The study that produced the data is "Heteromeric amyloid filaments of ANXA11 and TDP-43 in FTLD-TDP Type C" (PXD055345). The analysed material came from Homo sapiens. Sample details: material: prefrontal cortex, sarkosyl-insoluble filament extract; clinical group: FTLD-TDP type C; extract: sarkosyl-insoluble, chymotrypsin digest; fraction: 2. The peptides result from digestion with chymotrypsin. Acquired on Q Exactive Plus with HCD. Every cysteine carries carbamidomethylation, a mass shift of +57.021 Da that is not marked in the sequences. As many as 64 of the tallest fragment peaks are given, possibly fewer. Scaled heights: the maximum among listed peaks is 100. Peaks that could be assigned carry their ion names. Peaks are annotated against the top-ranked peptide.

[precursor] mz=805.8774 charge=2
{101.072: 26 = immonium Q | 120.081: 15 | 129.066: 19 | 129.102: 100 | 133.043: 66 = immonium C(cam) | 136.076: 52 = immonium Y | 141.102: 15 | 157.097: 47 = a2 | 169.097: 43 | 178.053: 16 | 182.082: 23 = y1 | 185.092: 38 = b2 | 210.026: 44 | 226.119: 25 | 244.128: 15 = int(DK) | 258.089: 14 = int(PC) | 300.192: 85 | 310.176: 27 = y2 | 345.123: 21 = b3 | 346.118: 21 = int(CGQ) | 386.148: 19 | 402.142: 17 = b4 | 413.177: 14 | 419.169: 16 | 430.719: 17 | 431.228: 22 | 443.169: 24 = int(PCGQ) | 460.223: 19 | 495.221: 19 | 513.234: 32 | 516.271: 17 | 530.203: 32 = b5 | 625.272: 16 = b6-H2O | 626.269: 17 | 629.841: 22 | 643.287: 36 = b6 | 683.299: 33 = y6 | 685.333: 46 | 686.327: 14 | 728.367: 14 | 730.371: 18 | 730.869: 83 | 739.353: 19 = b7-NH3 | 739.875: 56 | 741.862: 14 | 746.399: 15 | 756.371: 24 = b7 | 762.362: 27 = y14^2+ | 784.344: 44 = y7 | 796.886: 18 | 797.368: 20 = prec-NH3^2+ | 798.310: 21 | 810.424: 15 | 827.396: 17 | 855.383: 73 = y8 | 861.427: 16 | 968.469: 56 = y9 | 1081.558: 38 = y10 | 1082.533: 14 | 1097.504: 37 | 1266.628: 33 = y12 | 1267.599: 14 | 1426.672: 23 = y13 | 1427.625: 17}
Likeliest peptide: SPCGQLLATGSNDKY [0.99]
Modifications: only the fixed ones; Molecular formula: C67H107N19O25S; Precursor error: -0.2 ppm; Intensity explained: 46%; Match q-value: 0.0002; Protein: WD repeat-containing protein 47 (WDR47, O94967); Measured neutral mass: 1609.740 Da